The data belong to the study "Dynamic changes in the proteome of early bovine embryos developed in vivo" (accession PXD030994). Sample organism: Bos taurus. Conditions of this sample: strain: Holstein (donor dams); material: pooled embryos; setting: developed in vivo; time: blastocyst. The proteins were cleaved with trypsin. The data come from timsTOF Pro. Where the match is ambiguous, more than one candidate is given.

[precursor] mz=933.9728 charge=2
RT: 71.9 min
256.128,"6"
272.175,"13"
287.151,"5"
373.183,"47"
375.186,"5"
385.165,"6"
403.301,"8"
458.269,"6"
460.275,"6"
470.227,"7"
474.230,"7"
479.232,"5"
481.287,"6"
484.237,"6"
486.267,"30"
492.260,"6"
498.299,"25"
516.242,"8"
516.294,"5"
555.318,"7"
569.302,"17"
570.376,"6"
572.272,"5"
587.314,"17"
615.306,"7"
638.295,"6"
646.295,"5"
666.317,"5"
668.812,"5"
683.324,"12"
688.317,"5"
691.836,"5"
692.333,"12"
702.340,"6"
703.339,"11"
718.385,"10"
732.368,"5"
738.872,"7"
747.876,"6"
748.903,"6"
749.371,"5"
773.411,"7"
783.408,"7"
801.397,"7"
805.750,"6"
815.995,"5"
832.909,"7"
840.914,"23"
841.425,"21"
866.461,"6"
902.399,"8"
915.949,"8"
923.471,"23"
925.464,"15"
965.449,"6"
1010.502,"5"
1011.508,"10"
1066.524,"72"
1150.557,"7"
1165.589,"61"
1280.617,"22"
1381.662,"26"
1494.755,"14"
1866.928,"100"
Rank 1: SVWITDVGSGFYGHTIK 99%
Mods: none; Elemental formula: C87H127N21O25; Protein match: NHL repeat-containing protein 3 (NHLRC3, A0A3Q1LRT0); Protein positions: 122-138
Fragment matches: y4 498.299 | y5 555.318 | y6 718.385 | y10 1066.524 | y11 1165.589 | y12 1280.617 | y13 1381.662 | y14 1494.755 | y14 2+ 747.876 | y15 2+ 840.914 | b3 373.183 | b4 486.267 | b5 587.314 | b6 702.340 | y14-H2O 2+ 738.872 | b5-H2O 569.302 | a4 458.269 | parent 1866.928 | internal WITD 516.242